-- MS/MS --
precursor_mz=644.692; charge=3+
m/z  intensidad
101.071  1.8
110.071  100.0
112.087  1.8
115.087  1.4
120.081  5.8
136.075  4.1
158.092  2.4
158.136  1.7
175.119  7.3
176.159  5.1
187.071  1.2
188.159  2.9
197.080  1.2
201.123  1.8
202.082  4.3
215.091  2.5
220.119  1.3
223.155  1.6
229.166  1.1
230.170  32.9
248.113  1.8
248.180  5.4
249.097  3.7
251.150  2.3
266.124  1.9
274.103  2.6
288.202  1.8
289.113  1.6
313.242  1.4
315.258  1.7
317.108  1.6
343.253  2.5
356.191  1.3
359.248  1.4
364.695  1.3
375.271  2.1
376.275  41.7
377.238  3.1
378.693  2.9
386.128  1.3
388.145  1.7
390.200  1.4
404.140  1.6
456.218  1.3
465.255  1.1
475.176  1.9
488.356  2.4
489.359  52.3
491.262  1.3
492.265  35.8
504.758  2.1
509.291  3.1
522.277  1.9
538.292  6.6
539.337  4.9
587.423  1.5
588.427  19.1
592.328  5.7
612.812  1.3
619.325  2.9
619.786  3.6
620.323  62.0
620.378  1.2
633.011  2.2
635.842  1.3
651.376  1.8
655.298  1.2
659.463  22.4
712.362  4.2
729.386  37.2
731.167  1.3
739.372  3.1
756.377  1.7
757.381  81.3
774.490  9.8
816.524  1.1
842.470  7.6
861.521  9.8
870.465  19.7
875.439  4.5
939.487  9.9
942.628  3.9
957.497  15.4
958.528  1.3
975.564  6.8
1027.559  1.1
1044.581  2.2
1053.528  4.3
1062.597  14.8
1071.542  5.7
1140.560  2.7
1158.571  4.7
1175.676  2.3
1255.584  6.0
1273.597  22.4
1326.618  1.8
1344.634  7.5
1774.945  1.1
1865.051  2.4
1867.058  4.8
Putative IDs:
  [TMT6plex]-FDQHLSNSDAVLK[TMT6plex], 99%
Modified residues: a TMT 6/10/11-plex tag on the N-terminus and a TMT 6/10/11-plex tag on K13
Calculated monoisotopic mass: 1931.0518 Da
Intensity explained: 84%
Cleavages seen: 12 of 12
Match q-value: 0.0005
Source protein: VWFA domain-containing protein (NEMVEDRAFT_v1g207953, A7S7E3)
Protein positions: 8394-8406
Stretches of unproven order: none
Fragment annotation:
  110.071 Imm-H
  757.381 b(4)
  620.323 b(3)
  489.359 y(2)
  376.275 y(1)
  729.386 a(4)
  492.265 b(2)
  230.170 intact tag
  1273.597 b(9)
  659.463 y(4)
  870.465 b(5)
  588.427 y(3)
  957.497 b(6)
  1062.597 y(8)
  939.487 b(6)-H2O
  774.490 y(5)
  861.521 y(6)
  842.470 a(5)
  1344.634 b(10)
  975.564 y(7)
  1255.584 b(9)-H2O
  120.081 Imm-F
  592.328 a(3)
  1071.542 b(7)
  1158.571 b(8)
  202.082 internal SN
  1053.528 b(7)-H2O
  739.372 b(4)-H2O
  377.238 b(1)
  1140.560 b(8)-H2O
  274.103 internal SDA
  251.150 internal HL
  1175.676 y(9)
  1044.581 y(8)-H2O
  266.124 internal QH
  1326.618 b(10)-H2O
  201.123 internal LS
  101.071 Imm-Q
  388.145 internal NSDA
  404.140 internal SNSD
  317.108 internal NSD
  289.113 internal SNS
  223.155 internal HL-CO
  359.248 y(1)-NH3
  187.071 internal DA

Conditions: Species: Nematostella vectensis. Sample conditions: material: decellularized mesoglea (extracellular matrix). Proteins were digested with trypsin. Acquisition was done on Q Exactive.